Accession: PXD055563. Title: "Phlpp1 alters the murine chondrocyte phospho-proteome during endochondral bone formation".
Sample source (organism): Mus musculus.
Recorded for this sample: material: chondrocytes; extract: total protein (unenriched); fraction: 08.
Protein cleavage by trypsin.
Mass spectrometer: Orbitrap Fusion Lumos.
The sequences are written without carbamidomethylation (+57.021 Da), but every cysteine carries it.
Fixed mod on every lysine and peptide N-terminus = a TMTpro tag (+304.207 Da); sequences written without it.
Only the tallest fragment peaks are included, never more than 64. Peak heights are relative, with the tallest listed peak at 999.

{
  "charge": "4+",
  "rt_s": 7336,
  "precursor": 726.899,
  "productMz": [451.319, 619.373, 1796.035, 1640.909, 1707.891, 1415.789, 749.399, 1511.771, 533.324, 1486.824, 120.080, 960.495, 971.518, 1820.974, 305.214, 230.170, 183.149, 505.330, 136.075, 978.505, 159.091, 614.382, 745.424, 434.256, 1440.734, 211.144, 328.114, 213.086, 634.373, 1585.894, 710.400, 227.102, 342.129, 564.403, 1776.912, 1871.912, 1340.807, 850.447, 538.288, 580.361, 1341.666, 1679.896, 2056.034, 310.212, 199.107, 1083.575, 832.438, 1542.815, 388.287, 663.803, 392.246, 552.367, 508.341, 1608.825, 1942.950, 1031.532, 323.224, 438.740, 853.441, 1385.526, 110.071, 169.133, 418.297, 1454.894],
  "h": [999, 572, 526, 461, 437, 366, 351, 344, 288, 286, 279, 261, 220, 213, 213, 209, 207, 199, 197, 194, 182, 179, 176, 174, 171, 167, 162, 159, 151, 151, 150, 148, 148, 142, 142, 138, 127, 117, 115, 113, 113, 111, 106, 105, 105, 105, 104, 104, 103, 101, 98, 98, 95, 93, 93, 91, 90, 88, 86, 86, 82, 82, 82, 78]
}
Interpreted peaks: no assignments
Best candidate: none found